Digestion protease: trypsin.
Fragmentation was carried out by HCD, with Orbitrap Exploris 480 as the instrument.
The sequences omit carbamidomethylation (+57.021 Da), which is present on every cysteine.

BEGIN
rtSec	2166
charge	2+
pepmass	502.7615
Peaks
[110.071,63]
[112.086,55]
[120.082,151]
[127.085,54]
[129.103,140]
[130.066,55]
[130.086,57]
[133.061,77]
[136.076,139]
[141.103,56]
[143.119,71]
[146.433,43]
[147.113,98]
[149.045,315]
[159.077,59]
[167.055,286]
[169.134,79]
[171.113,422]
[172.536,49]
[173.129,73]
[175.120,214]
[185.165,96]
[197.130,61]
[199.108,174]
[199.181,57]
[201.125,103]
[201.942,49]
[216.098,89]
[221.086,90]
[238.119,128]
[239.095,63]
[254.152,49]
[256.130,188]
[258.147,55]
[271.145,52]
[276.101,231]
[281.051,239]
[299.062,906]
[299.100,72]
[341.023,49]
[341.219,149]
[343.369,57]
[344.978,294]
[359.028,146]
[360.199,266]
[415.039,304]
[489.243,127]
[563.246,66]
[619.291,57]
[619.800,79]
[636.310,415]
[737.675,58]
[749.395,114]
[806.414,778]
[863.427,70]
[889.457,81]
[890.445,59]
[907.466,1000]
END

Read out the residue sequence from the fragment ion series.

From precursor m/z 502.7615 and charge 2+, the neutral mass comes to 1003.508 Da.

In the y series, reading runs from the C-terminus and begins at water plus a proton (19.018):
y1 175.120: +156.102 = R
y3 360.199: +185.079 = possibly A + N, or G + Q
y4 489.243: +129.044 = E
y5 636.310: +147.067 = F
y6 749.395: +113.085 = L/I
y7 806.414: +57.019 = G
y8 907.466: +101.052 = T
Last y ion to whole peptide (MH+): 97.05 = P

Reading the b ions from the N-terminus, with a proton (1.007) as the start:
b2 199.108: +198.101 = possibly P + T
b3 256.130: +57.022 = G

So far the sequence reads PTGLFE{185.079}R, with masses in place of the unread parts. L stands for leucine or isoleucine, which have the same mass.

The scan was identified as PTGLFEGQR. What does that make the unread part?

185.079: GQ, 185.080 by calculation
Peptide mass: 1003.509 Da (calculated).

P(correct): 99%
Fragment annotation:
* 175.12 = y1
* 360.20 = y3
* 489.24 = y4
* 636.31 = y5
* 749.40 = y6
* 806.41 = y7
* 907.47 = y8
* 199.11 = b2
* 256.13 = b3
* 889.46 = y8-H2O
* 890.45 = y8-NH3
* 238.12 = b3-H2O
* 171.11 = a2
* 159.08 = int TG
* 112.09 = Imm-R-NH3
* 120.08 = Imm-F